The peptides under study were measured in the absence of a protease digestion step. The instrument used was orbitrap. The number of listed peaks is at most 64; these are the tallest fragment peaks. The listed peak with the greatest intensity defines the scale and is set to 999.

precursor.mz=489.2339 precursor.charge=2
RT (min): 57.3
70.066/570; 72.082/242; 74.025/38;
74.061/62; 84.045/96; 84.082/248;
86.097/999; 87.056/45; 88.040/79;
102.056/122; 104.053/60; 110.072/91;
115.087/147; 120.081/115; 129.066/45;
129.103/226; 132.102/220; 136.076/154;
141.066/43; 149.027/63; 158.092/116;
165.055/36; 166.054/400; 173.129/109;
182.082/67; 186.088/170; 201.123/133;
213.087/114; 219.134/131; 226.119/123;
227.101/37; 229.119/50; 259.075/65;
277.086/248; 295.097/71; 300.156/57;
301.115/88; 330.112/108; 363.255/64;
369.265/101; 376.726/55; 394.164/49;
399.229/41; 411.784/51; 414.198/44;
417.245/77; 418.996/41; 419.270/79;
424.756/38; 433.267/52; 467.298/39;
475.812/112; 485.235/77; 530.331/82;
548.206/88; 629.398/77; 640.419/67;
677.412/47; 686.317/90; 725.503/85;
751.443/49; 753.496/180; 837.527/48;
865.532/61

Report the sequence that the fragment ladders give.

A precursor at m/z 489.2339 with charge 2+ means a neutral mass of 976.453 Da.

y series read C-terminus first; origin at water plus a proton (19.018):
y1 166.054: +147.036 = M(+15.99)
y2 295.097: +129.043 = E
y3 394.164: +99.067 = V
The gap from the last y ion to the whole peptide (MH+) is 583.30, which corresponds to a stretch of undetermined residues

With a proton (1.007) as the starting point, the b ladder from the N-terminus reads:
b2 186.088: +185.081 = a gap that may be A + N, or G + Q (this step gives no order)
b3 301.115: +115.027 = D
b4 414.198: +113.083 = L/I
b5 485.235: +71.037 = A

b 485.235 plus y 394.164 differs from the neutral mass plus two protons by 99.07 = V

That gives [185.081 Da]DLAVVEM[Oxidation]; these steps do not settle the rest. L stands for leucine or isoleucine, which have the same mass.

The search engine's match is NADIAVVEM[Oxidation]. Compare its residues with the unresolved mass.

185.081: NA, 185.080 by calculation
Calculated mass 976.454 Da; observed 976.453 Da.

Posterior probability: 0.99
Fragment assignments: 72.082 immonium V, 84.045 immonium E-H2O, 86.097 immonium L/I, 87.056 a1, 88.040 immonium D, 102.056 immonium E, 104.053 immonium M, 158.092 a2, 166.054 y1, 186.088 b2, 277.086 y2-H2O, 295.097 y2, 300.156 int(ADI), 301.115 b3, 394.164 y3, 414.198 b4, 485.235 b5